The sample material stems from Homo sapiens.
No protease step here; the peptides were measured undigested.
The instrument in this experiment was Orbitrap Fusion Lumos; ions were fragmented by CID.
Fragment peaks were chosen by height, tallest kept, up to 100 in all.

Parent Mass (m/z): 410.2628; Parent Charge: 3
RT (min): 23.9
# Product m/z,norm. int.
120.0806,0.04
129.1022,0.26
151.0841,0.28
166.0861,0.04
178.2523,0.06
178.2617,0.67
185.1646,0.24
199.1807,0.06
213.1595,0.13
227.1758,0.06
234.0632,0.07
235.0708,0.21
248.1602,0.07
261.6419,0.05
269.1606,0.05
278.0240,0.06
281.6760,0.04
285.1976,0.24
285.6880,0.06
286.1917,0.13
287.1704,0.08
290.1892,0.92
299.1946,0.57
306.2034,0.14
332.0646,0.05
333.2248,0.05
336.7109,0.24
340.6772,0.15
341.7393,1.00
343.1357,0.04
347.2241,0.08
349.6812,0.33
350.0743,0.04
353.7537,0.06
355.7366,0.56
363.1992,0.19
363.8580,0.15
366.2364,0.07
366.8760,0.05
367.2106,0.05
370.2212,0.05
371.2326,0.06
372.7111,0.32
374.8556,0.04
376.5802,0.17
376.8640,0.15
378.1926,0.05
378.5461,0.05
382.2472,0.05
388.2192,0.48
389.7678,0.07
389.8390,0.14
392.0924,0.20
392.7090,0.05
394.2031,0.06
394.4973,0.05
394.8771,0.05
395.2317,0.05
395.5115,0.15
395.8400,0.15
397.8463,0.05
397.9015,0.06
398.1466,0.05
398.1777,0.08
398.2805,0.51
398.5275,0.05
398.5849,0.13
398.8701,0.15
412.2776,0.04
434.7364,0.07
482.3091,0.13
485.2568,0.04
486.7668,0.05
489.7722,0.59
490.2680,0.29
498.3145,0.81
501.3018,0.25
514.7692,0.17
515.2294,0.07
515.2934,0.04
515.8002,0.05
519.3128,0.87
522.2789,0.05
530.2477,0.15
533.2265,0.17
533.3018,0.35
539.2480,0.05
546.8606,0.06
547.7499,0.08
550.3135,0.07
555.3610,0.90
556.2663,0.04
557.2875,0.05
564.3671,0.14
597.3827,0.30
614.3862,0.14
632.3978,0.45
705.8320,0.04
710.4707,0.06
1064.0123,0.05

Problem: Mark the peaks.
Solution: y2 = 248.1602 | y5 = 519.3128 | y6 = 632.3978 | y7 2+ = 366.2364 | b3 = 370.2212 | b4 = 498.3145 | b5 = 597.3827 | b5 2+ = 299.1946 | b6 = 710.4707 | b6 2+ = 355.7366 | b7 2+ = 412.2776 | b10 2+ = 555.3610 | y4-H2O = 388.2192 | y5-H2O = 501.3018 | y6-H2O = 614.3862 | b2-NH3 2+ = 120.0806 | b5-H2O 2+ = 290.1892 | b6-NH3 2+ = 347.2241 | b9-H2O 2+ = 482.3091 | internal-GTK-H2O = 269.1606 | internal-GTK = 287.1704

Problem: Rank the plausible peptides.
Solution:
1) RVNKVIIGTKT	firm, 99%

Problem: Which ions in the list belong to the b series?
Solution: b3, b4, b5, b6, b7 and b10.

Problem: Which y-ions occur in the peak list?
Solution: y2, y5, y6 and y7.